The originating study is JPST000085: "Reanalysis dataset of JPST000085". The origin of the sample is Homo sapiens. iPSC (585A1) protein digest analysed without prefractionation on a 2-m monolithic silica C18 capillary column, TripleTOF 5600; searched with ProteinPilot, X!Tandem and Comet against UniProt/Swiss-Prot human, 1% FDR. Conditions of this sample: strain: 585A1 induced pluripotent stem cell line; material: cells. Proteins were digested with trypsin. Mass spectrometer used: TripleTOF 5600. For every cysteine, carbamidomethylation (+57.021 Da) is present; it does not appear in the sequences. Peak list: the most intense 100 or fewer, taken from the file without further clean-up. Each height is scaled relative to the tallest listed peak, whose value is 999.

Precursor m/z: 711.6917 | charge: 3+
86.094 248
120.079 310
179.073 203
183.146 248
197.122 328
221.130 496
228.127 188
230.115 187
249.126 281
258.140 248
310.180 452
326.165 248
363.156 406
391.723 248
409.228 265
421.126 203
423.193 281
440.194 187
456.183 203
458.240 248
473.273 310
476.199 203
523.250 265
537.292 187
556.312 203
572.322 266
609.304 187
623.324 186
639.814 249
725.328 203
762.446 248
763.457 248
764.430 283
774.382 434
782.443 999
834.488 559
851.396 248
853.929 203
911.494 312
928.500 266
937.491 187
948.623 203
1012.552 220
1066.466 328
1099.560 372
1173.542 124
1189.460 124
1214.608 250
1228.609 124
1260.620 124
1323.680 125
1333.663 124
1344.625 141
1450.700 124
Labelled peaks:
- imm(L/I), 86.094
- imm(F), 120.079
- a2, 221.130
- int TAG, 230.115
- b2, 249.126
- y2, 310.180
- y6++, 391.723
- b4-H2O, 458.240
- b8-H2O, 774.382
- y6, 782.443
- y7, 911.494
- y8, 1012.552
- y9, 1099.560
- y10, 1228.609
- y11-H2O, 1323.680
Shortlist:
* TFNLTAGSLESTEPIYVYK, 0.90
Modifications: none; Chemical formula: C98H149N21O32; Explained intensity: 36%; Bonds covered: 7 of 18; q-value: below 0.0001; Protein: Pyridoxal-dependent decarboxylase domain-containing protein 1 (PDXDC1, Q6P996); Position in protein: 662-680; Organism: Homo sapiens; Residues whose order the peaks leave open: T1-F2, N3-L9, P14-V17, Y18-K19